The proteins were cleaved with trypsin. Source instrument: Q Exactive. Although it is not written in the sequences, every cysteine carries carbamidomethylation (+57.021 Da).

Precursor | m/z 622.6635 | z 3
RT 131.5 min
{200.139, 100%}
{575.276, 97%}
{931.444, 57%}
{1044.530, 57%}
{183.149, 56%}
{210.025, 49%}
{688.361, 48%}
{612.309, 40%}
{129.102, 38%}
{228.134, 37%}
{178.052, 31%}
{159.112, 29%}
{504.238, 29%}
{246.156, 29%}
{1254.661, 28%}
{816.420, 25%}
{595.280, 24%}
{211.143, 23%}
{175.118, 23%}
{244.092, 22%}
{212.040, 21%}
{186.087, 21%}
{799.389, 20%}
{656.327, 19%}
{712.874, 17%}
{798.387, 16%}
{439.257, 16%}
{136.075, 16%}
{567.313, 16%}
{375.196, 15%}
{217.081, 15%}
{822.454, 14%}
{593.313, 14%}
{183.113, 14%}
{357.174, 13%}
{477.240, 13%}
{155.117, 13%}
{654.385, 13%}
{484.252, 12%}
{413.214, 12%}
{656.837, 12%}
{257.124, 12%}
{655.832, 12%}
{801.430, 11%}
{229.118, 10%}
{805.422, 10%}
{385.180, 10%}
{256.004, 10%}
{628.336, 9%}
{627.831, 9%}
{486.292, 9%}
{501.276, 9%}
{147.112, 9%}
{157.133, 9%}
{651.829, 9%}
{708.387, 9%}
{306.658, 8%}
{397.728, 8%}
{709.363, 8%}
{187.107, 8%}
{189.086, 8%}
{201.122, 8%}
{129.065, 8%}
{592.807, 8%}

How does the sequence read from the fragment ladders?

The precursor has m/z 622.6635 and charge 3+, which gives a neutral mass of 1864.969 Da.

In the y series, reading runs from the C-terminus and begins at water plus a proton (19.018):
y1 175.118: +156.100 = R
y2 246.156: +71.038 = A
y3 375.196: +129.040 = E
y4 504.238: +129.042 = E
y5 575.276: +71.038 = A
y6 688.361: +113.085 = L/I
y7 816.420: +128.059 = Q
y8 931.444: +115.024 = D
y9 1044.530: +113.086 = L/I
y11 1254.661: +210.131 = a mass that would fit L/I + P
MH+ exceeds the last y ion by 611.31, corresponding to a gap (residues unknown)

b series read N-terminus first; origin at a proton (1.007):
b2 228.134: +227.127 = a mass that would fit A + R, or L/I + N, or Q + V
b4 413.214: +185.080 = a mass that would fit A + N, or G + Q
b5 484.252: +71.038 = A
b6 612.309: +128.057 = Q
b7 709.363: +97.054 = P
b8 822.454: +113.091 = L/I

These steps get as far as [gap 227.127][gap 185.080]AQPLLDQLAEEAR, leaving the gaps open. Each L may be isoleucine.

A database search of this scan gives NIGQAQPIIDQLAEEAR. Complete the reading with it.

227.127: NI, 227.127 by calculation
185.080: GQ, 185.080 by calculation
Its calculated mass is 1864.964 Da, and the precursor gives 1864.969.

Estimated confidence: confident, 99%
Assignments:
mz,ion
175.118,y1
246.156,y2
375.196,y3
504.238,y4
575.276,y5
688.361,y6
816.420,y7
931.444,y8
1044.530,y9
1254.661,y11
627.831,y11^2
228.134,b2
413.214,b4
484.252,b5
612.309,b6
709.363,b7
822.454,b8
799.389,y7-NH3
595.280,b6-NH3
805.422,b8-NH3
200.139,a2
183.149,int(PI-CO)
186.087,int(GQ)
201.122,int(ID-CO)
211.143,int(PI)
229.118,int(ID)
244.092,int(DQ)
257.124,int(GQA)
357.174,int(IDQ)
385.180,int(GQAQ)
439.257,int(PIID)
567.313,int(PIIDQ)
628.336,y11^2 iso1